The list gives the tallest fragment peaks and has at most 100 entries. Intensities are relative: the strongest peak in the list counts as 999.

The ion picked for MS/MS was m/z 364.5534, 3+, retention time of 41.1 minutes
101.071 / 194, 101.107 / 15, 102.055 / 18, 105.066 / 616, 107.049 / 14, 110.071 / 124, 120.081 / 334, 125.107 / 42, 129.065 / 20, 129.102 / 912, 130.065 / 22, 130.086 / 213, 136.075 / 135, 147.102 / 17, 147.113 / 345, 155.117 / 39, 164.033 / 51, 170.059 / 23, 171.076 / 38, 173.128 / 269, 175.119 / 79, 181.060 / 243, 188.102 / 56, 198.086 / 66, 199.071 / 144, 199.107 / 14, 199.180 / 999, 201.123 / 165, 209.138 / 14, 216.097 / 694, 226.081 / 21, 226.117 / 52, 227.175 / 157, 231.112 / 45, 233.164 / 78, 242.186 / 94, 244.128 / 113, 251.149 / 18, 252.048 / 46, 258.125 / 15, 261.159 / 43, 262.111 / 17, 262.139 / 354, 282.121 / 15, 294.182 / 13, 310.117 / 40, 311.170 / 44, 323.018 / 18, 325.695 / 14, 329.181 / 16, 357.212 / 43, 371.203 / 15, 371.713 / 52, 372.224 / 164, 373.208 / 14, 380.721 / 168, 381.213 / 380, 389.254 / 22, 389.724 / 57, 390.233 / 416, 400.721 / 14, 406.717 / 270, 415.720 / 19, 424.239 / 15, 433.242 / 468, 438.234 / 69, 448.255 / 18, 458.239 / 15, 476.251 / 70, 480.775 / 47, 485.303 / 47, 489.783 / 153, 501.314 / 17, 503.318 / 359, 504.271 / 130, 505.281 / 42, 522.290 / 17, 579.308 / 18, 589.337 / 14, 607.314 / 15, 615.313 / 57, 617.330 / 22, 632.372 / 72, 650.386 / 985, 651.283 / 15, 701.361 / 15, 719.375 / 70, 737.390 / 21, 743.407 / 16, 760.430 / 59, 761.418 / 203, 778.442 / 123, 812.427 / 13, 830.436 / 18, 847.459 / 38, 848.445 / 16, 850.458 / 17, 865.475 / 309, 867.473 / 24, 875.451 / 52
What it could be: {"LLSQFLKDK": "almost certain, 99%"}
Modified residues: none; Elemental formula: C51H86N12O14; Mass error: -0.3 ppm; Explained intensity: 76%; Bond coverage: 8 of 8; Precursor neutral mass: 1090.638 Da
Ion assignments:
147.11	y(1)
262.14	y(2)
390.23	y(3)
503.32	y(4)
650.39	y(5)
325.70	y(5)^2
778.44	y(6)
389.72	y(6)^2
865.48	y(7)
433.24	y(7)^2
489.78	y(8)^2
227.18	b(2)
589.34	b(5)
129.10	y(1)-H2O
130.09	y(1)-NH3
244.13	y(2)-H2O
372.22	y(3)-H2O
373.21	y(3)-NH3
485.30	y(4)-H2O
632.37	y(5)-H2O
760.43	y(6)-H2O
761.42	y(6)-NH3
380.72	y(6)-H2O^2
381.21	y(6)-NH3^2
847.46	y(7)-H2O
848.45	y(7)-NH3
424.24	y(7)-H2O^2
480.78	y(8)-H2O^2
199.18	a(2)
173.13	int LS-CO
188.10	int SQ-CO
198.09	int SQ-H2O
201.12	int LS
216.10	int SQ
233.16	int FL-CO
242.19	int LK
261.16	int FL
311.17	int LSQ-H2O
329.18	int LSQ
357.21	int LKD
389.25	int FLK
476.25	int LSQF
101.07	Q immonium
101.11	K immonium
120.08	F immonium

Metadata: This one is from Homo sapiens. Conditions of this sample: material: ejaculated spermatozoa. Digestion of the proteins employed trypsin. For these spectra the fragmentation method was HCD.